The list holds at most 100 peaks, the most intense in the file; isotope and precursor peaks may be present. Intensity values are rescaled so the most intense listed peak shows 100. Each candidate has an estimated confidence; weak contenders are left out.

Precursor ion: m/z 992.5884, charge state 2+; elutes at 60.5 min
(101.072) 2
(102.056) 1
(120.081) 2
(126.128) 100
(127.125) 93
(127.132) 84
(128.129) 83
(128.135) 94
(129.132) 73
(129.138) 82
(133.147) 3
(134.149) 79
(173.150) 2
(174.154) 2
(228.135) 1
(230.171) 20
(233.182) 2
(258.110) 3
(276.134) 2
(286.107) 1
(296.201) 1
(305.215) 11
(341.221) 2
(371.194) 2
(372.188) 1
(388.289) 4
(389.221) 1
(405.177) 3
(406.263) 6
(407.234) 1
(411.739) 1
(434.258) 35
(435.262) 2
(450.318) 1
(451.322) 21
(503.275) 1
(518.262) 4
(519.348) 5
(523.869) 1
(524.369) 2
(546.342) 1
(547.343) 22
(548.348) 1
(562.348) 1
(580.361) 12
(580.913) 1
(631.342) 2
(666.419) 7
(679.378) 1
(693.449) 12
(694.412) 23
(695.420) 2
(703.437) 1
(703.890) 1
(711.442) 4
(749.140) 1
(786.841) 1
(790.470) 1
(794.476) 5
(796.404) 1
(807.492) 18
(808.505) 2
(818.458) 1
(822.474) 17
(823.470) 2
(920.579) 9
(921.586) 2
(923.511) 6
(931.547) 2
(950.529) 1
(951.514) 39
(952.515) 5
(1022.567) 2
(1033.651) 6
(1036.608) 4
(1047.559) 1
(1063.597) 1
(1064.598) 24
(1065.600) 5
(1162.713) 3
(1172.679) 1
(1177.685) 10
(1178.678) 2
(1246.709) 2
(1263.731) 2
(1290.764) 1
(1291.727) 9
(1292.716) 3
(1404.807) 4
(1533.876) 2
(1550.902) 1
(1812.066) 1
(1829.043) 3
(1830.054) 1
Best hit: [+304.2071]-ELFQELLNLEK[+304.2071]
Est. probability: 99%
Mods: a TMTpro tag on the N-terminus and a TMTpro tag on K11 | Monoisotopic mass: 1983.1538 Da | Mass error: +4.3 ppm | Cleavages seen: 10 of 10 | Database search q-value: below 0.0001 | Order not shown by the fragments: none
Matched peaks: 126.128: reporter, 128.135: reporter, 127.125: reporter, 127.132: reporter, 128.129: reporter, 129.138: reporter, 134.149: reporter, 129.132: reporter, 951.514: b5, 434.258: b1, 1064.598: b6, 694.412: b3, 547.343: b2, 451.322: y1, 807.492: y4, 822.474: b4, 693.449: y3, 580.361: y2, 305.215: whole tag, 1177.685: b7, 920.579: y5, 1291.727: b8, 666.419: a3, 406.263: a1, 952.515: b5 13C, 1065.600: b6 13C, 519.348: a2, 794.476: a4, 1036.608: a6, 518.262: int. LFQE, 1404.807: b9, 258.110: int. QE, 405.177: int. FQE, 133.147: reporter, 1162.713: y7, 1178.678: b7 13C, 435.262: b1 13C, 341.221: int. LLN, 1263.731: a8, 276.134: int. FQ, 695.420: b3 13C, 120.081: imm F, 371.194: int. QEL, 101.072: imm Q, 921.586: y5 13C, 548.348: b2 13C, 1290.764: y8, 389.221: int. LFQ, 790.470: y4-NH3, 102.056: imm E, 228.135: int. LN

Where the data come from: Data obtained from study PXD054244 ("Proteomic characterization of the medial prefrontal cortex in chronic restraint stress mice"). Sample origin: Mus musculus. Conditions of this sample: material: medial prefrontal cortex. Proteolytic enzyme: trypsin. For these measurements the instrument was Orbitrap Fusion Lumos.